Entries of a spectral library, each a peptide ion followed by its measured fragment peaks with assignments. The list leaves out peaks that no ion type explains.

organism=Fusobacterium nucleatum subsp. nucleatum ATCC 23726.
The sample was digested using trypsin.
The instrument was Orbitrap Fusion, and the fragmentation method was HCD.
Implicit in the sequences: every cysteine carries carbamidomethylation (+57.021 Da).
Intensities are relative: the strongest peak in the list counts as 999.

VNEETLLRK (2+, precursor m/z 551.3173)
129.102 278 y1-H2O
147.113 75 y1
186.124 138 a2
197.092 304 b2-NH3
214.119 531 b2
216.098 185 int(NE-CO)
226.083 112 int(NE-H2O)
244.093 262 int(NE)
259.093 59 int(EE)
286.188 57 y2-NH3
303.214 163 y2
326.135 119 b3-NH3
343.162 130 b3
371.235 62 y6-H2O^2
373.136 91 int(NEE)
399.272 62 y3-NH3
416.299 238 y3
435.757 148 y7-H2O^2
444.762 85 y7^2
484.325 56 int(TLLR)
493.272 61 y8-NH3^2
501.784 259 y8^2
529.383 315 y4
630.431 927 y5
741.464 145 y6-H2O
759.474 788 y6
870.506 130 y7-H2O
888.516 999 y7
985.534 190 y8-NH3
1002.559 543 y8
Estimated confidence: firm, 99%

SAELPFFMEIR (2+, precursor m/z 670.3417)
120.081 83 imm F
131.082 226 a2
159.077 492 b2
175.119 106 y1
183.150 22 int(LP-CO)
201.087 39 int(AE)
211.144 24 int(LP)
215.140 73 int(EL-CO)
217.136 188 int(PF-CO)
243.135 45 int(EL)
245.130 130 int(PF)
260.125 45 a3
261.091 27 int(ME)
271.177 28 y2-NH3
288.120 471 b3
288.204 148 y2
392.198 92 int(PFF)
401.204 31 b4
408.160 24 int(FME)
417.247 27 y3
470.243 57 y7^2
548.288 74 y4
652.282 73 int(PFFME)
695.356 177 y5
765.368 26 int(PFFMEI)
842.427 137 y6
922.454 47 y7-NH3
939.478 999 y7
1052.562 72 y8
1181.603 34 y9
Estimated confidence: firm, 99%